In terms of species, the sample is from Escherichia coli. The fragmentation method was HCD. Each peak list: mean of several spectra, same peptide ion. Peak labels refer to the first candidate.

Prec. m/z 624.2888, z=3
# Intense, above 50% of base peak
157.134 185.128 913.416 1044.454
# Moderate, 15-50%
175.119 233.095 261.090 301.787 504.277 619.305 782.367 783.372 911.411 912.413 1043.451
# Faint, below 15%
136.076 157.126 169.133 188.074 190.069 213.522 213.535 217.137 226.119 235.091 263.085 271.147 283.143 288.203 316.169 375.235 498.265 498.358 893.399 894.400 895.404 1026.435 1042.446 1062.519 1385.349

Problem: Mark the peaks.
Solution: 175.119 -> y1 +R, 288.203 -> y2 +L, 375.235 -> y3 +S, 504.277 -> y4 +E, 619.305 -> y5 +D, 782.367 -> y6 +Y, 911.411 -> y7 +E, 1042.446 -> y8 +M, 893.399 -> y7-H2O, 316.169 -> ALM internal, 136.076 -> immonium Y

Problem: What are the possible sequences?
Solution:
1) H(+79.97)GITRALMEYDESLR 99%

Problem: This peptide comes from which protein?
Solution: Small ribosomal subunit protein uS9 (rpsI, P0A7X3), residues 81 to 95.